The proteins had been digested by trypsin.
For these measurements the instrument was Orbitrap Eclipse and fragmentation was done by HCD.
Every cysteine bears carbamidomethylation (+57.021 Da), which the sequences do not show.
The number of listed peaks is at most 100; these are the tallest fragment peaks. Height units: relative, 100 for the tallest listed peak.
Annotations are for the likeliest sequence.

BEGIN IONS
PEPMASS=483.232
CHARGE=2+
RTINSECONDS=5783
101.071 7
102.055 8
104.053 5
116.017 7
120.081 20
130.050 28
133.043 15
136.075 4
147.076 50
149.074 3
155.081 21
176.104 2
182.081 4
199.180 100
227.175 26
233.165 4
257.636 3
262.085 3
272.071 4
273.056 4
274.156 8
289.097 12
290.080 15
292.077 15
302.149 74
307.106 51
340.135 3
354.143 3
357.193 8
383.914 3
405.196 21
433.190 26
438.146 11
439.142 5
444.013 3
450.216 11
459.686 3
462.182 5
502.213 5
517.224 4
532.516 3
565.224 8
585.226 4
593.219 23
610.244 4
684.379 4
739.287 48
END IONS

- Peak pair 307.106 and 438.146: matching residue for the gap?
  Here the gap is 131.040, a match for methionine (M) with its residue mass of 131.040.

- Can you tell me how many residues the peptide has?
  Its length is 8 residues.

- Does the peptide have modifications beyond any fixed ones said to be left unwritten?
  No, none to report.

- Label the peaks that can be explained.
  m/z 199.18: a2+
m/z 302.15: int PGF
m/z 307.11: y2+
m/z 147.08: y1+
m/z 739.29: y6+
m/z 130.05: y1-NH3+
m/z 433.19: int PGFM
m/z 227.18: b2+
m/z 593.22: int PGFMC
m/z 155.08: int PG
m/z 120.08: imm F
m/z 290.08: y2-NH3+
m/z 133.04: imm C(cam)
m/z 292.08: int MC
m/z 289.10: y2-H2O+
m/z 438.15: y3+
m/z 101.07: imm Q
m/z 104.05: imm M
m/z 439.14: int FMC

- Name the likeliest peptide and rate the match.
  {"IIPGFMCQ": "confident, 98%"}

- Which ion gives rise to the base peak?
  m/z 199.180 corresponds to a2+, i.e. the first 2 residues (II), charge 1+, minus CO.